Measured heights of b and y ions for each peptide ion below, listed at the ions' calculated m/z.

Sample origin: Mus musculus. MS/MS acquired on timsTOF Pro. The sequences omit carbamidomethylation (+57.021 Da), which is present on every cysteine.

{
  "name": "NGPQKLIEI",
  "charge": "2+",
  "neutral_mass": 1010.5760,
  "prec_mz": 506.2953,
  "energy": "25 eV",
  "mz": [374.229, 397.183, 487.313, 525.278, 615.408, 638.362, 743.466, 751.446, 840.519, 880.489, 897.540],
  "y": [16, 17, 10, 30, 17, 92, 11, 100, 16, 77, 12],
  "label": ["y3", "b4", "y4", "b5", "y5", "b6", "y6", "b7", "y7", "b8", "y8"]
}

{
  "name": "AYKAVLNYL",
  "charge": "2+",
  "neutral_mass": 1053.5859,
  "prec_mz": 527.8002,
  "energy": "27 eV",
  "mz": [295.165, 409.208, 434.240, 522.292, 533.308, 621.361, 646.392, 692.398, 760.435, 820.493, 923.499],
  "y": [68, 73, 89, 100, 61, 58, 46, 58, 85, 41, 70],
  "label": ["y2", "y3", "b4", "y4", "b5", "y5", "b6", "y6", "b7", "y7", "b8"]
}

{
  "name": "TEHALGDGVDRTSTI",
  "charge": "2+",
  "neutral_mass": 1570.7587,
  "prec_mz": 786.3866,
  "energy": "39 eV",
  "mz": [320.182, 368.156, 421.229, 439.194, 552.278, 577.330, 609.299, 692.357, 724.326, 781.348, 791.426, 848.447, 880.416, 963.474, 995.443, 1020.496],
  "y": [8, 62, 8, 100, 96, 37, 40, 38, 46, 3, 9, 45, 9, 19, 11, 73],
  "label": ["y3", "b3", "y4", "b4", "b5", "y5", "b6", "y6", "b7", "b8", "y7", "y8", "b9", "y9", "b10", "y10"]
}

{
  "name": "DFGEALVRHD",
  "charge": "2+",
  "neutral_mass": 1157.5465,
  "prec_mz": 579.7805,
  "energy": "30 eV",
  "mz": [320.124, 427.205, 449.167, 520.204, 526.273, 633.288, 639.357, 710.394, 839.437, 888.457, 896.458],
  "y": [41, 41, 21, 26, 39, 33, 100, 60, 35, 30, 23],
  "label": ["b3", "y3", "b4", "b5", "y4", "b6", "y5", "y6", "y7", "b8", "y8"]
}

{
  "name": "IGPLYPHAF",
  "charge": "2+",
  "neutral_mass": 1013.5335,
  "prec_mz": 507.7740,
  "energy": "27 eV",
  "mz": [374.182, 471.235, 544.313, 634.298, 747.382, 849.462, 901.457],
  "y": [61, 100, 76, 65, 33, 21, 58],
  "label": ["y3", "y4", "b5", "y5", "y6", "b8", "y8"]
}

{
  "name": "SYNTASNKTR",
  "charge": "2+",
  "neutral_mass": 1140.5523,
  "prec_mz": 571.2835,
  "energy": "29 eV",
  "mz": [365.146, 404.262, 466.193, 518.305, 537.230, 605.337, 624.262, 676.374, 777.421, 866.400, 891.464, 967.448],
  "y": [54, 14, 41, 25, 29, 100, 32, 69, 91, 13, 65, 16],
  "label": ["b3", "y3", "b4", "y4", "b5", "y5", "b6", "y6", "y7", "b8", "y8", "b9"]
}

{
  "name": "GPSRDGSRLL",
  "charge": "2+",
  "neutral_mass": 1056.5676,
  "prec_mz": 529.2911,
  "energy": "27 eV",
  "mz": [398.215, 401.287, 488.319, 513.242, 545.341, 570.263, 657.295, 660.367, 813.396, 903.501],
  "y": [60, 74, 39, 54, 100, 52, 11, 46, 40, 42],
  "label": ["b4", "y3", "y4", "b5", "y5", "b6", "b7", "y6", "b8", "y8"]
}

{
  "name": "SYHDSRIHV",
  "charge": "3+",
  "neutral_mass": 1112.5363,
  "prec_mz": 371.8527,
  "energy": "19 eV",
  "mz": [306.185, 363.698, 388.162, 430.206, 432.228, 498.736, 503.188, 513.759, 590.221, 611.362, 726.389, 746.322, 859.406, 863.448],
  "y": [57, 27, 53, 59, 90, 75, 91, 100, 46, 81, 39, 41, 9, 36],
  "label": ["y5^2", "y6^2", "b3", "b7^2", "y7^2", "b8^2", "b4", "y8^2", "b5", "y5", "y6", "b6", "b7", "y7"]
}